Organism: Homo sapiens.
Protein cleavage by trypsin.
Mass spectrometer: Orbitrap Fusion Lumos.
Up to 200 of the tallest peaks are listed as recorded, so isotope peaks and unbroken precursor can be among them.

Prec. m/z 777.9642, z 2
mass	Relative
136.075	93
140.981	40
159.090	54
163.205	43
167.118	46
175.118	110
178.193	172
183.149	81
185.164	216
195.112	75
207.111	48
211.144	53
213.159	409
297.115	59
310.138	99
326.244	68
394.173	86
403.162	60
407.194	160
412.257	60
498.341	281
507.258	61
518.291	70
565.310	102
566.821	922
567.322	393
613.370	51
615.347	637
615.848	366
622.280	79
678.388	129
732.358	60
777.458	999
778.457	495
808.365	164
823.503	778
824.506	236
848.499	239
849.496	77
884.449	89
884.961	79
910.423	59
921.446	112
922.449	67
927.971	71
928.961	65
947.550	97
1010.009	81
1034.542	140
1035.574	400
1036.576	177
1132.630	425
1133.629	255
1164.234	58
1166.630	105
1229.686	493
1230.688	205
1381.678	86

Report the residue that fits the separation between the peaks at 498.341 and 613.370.
Spacing 115.029 -> aspartate (D), residue mass 115.027.

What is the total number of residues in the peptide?
Residue count: 14.

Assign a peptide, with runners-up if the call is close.
LVLPPPDPLDLPLR
How sure: 99%

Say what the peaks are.
566.821: y10++, 823.503: y7, 615.347: y11++, 1229.686: y11, 1132.630: y10, 213.159: b2, 1035.574: y9, 567.322: y10++ 13C, 615.848: y11++ 13C, 498.341: y4, 1133.629: y10 13C, 824.506: y7 13C, 185.164: a2, 1230.688: y11 13C, 1036.576: y9 13C, 407.194: int PPPD, 175.118: y1, 310.138: int PPD, 183.149: int LP-CO, 195.112: int PP, 518.291: y9++, 326.244: b3, 412.257: y7++, 211.144: int LP, 613.370: y5, 167.118: int PP-CO

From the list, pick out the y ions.
y1, y4, y5, y7, y9, y10 and y11.

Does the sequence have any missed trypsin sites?
None.